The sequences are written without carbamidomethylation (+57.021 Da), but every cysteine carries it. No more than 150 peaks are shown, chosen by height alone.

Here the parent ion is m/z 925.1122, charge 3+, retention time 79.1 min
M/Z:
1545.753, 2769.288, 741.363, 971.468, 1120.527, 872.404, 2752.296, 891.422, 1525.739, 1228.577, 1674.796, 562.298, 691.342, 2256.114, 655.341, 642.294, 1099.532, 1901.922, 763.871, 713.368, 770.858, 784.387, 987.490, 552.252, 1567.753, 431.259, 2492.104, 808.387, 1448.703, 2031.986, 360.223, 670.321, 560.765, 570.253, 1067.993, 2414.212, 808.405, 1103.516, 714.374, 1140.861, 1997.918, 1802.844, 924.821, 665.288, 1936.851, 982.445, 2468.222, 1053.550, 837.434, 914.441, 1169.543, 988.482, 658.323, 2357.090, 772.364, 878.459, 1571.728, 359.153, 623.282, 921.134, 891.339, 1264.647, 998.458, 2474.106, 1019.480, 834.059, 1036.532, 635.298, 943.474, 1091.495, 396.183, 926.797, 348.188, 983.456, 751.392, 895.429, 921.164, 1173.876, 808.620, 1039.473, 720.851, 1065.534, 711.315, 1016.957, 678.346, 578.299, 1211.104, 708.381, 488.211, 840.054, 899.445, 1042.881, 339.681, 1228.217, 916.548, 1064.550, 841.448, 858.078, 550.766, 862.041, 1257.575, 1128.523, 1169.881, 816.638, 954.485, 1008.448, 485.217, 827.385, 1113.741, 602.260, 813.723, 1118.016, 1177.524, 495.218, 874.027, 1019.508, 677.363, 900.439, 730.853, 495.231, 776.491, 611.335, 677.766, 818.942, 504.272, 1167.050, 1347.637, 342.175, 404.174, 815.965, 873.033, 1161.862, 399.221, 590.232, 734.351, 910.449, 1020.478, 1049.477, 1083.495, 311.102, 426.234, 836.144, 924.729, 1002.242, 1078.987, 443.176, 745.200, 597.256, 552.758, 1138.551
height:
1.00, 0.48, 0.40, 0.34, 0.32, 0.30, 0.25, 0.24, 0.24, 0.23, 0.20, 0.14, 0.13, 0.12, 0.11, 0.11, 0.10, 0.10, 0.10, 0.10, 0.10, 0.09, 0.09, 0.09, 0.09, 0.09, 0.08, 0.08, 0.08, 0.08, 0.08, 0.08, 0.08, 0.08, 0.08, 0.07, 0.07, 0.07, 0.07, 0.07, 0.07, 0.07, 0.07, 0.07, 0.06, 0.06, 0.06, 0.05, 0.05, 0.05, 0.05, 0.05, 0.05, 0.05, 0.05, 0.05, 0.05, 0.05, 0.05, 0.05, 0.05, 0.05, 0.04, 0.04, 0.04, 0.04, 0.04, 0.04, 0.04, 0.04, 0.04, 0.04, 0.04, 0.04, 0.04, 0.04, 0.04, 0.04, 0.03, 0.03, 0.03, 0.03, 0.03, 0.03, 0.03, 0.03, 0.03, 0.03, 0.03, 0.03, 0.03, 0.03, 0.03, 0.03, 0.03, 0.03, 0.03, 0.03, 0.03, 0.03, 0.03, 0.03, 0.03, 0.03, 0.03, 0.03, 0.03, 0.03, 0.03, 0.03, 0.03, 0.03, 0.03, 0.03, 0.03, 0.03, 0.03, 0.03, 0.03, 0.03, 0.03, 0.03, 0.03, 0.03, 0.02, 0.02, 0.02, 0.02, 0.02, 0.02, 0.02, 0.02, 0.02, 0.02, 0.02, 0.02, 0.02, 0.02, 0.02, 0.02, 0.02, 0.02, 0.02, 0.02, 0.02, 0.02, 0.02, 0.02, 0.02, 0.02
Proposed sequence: FLYM[Oxidation]AVMVQEPTGGITQEAEMANVK - 99%
Modifications: oxidation on M4 | Formula: C121H193N29O39S3 | Precursor error: -0.9 ppm | Intensity explained: 45% | Cleavages seen: 14 of 24 | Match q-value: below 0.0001 | Measured neutral mass: 2772.315 Da | Residues the ladder does not order: F1-A5, T12-I15, E18-A19, N23-K25
Matched peaks: 1545.75 (y15) | 741.36 (b6) | 971.47 (b8) | 1120.53 (y10) | 872.40 (b7) | 891.42 (y8) | 1228.58 (b10) | 1674.80 (y16) | 562.30 (y5) | 691.34 (y6) | 642.29 (b5) | 1099.53 (b9) | 1901.92 (y18) | 713.37 (a6) | 552.25 (y10-NH3++) | 431.26 (y4) | 1448.70 (y14) | 360.22 (y3) | 560.77 (y10++) | 808.41 (b7-CH4SO) | 714.37 (a6 M+1) | 1802.84 (y17) | 359.15 (internal TQE) | 1019.48 (y9) | 943.47 (a8) | 578.30 (b5-CH4SO) | 677.36 (b6-CH4SO) | 1167.05 (y22-NH3++) | 1020.48 (y9 M+1) | 311.10 (internal YM[Oxidation]) | 426.23 (internal PTGGI) | 552.76 (y10-NH3++ M+1)

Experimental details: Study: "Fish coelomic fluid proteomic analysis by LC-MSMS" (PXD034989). Proteins were digested with trypsin. Instrument: timsTOF Pro.